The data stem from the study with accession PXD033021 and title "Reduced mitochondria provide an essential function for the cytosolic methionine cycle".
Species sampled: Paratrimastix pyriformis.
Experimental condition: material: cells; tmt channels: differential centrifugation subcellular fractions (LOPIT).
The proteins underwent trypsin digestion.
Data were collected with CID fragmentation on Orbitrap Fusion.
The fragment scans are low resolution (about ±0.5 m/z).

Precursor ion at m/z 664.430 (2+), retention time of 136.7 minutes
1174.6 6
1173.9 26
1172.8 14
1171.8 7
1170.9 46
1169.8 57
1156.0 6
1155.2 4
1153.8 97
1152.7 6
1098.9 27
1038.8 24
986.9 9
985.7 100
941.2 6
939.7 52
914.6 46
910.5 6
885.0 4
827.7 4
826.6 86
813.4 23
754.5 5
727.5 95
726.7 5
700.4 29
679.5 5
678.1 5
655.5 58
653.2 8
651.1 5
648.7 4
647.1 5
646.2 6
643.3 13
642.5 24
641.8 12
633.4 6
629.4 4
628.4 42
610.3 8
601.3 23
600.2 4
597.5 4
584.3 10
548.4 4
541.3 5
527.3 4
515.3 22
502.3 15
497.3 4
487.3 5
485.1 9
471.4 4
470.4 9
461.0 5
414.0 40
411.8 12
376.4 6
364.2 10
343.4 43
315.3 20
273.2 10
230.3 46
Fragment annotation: {"273.2": "y2-NH3", "315.3": "a1", "343.4": "b1", "414.0": "b2", "487.3": "a3", "497.3": "b3-H2O", "502.3": "y4", "515.3": "b3", "584.3": "y5-NH3", "601.3": "y5", "628.4": "b4", "629.4": "b4 M+1", "655.5": "parent-H2O(2+)", "700.4": "y6", "727.5": "b5", "813.4": "y7", "826.6": "b6", "827.7": "b6 M+1", "914.6": "y8", "939.7": "b7", "985.7": "y9", "1038.8": "b8", "1153.8": "b9"}
First choice: (+229.16)-LATLVVLVDR, 0.99
Modified residues: a TMT 6/10/11-plex tag on the N-terminus
Molecular formula: C58[13C]4H111N14[15N]O16
Protein: CATSPERD/E C-terminal domain-containing protein (PAPYR_2962, A0ABQ8UTP0)
Taxon: Paratrimastix pyriformis
Precursor neutral mass: 1326.845 Da
Order not fixed by the main ion series: none